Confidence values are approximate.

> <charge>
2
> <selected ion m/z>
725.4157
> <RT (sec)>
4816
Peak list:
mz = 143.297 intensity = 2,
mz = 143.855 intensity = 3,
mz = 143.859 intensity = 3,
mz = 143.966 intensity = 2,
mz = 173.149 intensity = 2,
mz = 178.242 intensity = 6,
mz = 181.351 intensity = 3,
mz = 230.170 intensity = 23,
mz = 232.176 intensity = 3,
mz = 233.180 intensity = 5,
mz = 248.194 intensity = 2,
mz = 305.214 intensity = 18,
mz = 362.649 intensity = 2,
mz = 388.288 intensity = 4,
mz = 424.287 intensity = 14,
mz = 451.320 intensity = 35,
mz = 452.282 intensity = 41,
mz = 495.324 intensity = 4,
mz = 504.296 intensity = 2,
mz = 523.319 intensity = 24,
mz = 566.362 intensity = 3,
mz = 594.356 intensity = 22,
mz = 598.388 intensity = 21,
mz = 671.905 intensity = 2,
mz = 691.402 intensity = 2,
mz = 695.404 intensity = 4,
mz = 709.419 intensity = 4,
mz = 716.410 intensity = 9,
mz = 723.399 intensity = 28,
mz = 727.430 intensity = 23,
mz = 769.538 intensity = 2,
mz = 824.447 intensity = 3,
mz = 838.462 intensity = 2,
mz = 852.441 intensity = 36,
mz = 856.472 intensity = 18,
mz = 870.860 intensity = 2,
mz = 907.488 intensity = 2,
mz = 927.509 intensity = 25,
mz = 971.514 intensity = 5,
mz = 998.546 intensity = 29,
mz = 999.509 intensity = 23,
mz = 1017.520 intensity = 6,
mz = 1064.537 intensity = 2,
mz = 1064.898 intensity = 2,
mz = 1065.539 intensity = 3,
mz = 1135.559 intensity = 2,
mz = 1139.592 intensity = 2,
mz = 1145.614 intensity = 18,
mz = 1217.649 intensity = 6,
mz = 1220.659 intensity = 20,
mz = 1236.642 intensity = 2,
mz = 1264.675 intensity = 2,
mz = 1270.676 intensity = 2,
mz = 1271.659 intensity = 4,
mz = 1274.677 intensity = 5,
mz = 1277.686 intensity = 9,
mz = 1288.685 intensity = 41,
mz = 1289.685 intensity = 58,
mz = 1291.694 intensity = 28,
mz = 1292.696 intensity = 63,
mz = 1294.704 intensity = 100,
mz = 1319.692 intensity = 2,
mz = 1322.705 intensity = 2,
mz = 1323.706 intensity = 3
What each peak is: y1 at 451.320; y2 at 598.388; y3 at 727.430; y4 at 856.472; y5 at 927.509; y6 at 998.546; b1 at 452.282; b2 at 523.319; b3 at 594.356; b4 at 723.399; b5 at 852.441; b6 at 999.509; y3-H2O at 709.419; y4-H2O at 838.462; a1 at 424.287; a2 at 495.324; a3 at 566.362; a4 at 695.404; a5 at 824.447; a6 at 971.514; prec-H2O++ at 716.410; intact tag at 305.214
Best hit: [TMTpro]-FAAEEFK[TMTpro] (99%)
PTMs: a TMTpro tag on the N-terminus and a TMTpro tag on K7
Molecular formula: C56[13C]14H106N10[15N]4O18
Calculated mass: 1448.8161 Da
Precursor mass error: +0.5 ppm
Intensity explained: 46%
Bonds covered: 6 of 6
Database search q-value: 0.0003
Organism: Homo sapiens
Precursor neutral mass: 1448.817 Da
Stretches of unproven order: none

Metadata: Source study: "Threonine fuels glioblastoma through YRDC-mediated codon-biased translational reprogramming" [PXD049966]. Sample origin: Homo sapiens. Protease used: trypsin. MS2 spectra: HCD, acquired on Orbitrap Fusion Lumos.